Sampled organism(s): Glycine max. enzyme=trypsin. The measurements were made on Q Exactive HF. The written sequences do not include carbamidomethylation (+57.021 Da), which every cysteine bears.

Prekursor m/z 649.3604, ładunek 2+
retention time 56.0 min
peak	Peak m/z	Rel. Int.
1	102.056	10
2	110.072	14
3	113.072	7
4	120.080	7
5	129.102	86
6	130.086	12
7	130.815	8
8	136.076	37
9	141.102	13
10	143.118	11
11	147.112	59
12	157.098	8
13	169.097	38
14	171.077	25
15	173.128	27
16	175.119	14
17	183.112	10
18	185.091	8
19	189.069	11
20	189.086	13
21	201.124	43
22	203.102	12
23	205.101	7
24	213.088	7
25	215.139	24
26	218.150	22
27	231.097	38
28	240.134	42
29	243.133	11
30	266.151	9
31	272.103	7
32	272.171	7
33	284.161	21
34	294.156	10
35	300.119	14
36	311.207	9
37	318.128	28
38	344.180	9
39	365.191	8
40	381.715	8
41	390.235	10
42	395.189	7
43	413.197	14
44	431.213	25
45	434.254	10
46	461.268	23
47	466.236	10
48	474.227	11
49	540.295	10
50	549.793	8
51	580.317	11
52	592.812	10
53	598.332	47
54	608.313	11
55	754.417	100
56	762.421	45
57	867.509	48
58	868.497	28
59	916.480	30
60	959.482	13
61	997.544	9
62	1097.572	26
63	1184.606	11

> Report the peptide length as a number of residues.
Length: 13 residues.

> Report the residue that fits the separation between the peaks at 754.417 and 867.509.
Gap: 113.092 | Match: leucine or isoleucine (L/I) | Residue mass: 113.084

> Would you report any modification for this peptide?
No reportable modification.

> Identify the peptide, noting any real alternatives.
ISTEIGVHATAAK [0.99]

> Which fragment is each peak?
{"immonium E": 102.056, "immonium H": 110.072, "y1-H2O": 129.102, "y1-NH3": 130.086, "y1": 147.112, "int. GV": 157.098, "int. ST-H2O": 171.077, "a2": 173.128, "b2-H2O": 183.112, "int. ST": 189.086, "b2": 201.124, "int. TE-CO": 203.102, "int. TE-H2O": 213.088, "int. EI-CO": 215.139, "y2": 218.150, "int. TE": 231.097, "int. EI": 243.133, "b3-H2O": 284.161, "int. GVH": 294.156, "int. STE-H2O": 300.119, "int. STE": 318.128, "int. TEI": 344.180, "int. GVHA": 365.191, "y4": 390.235, "b4-H2O": 413.197, "b4": 431.213, "y9++": 434.254, "y5": 461.268, "y11-H2O++": 540.295, "y6-H2O": 580.317, "y12++": 592.812, "y6": 598.332, "y8": 754.417, "y9": 867.509, "y12": 1184.606}

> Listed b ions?
b2 and b4.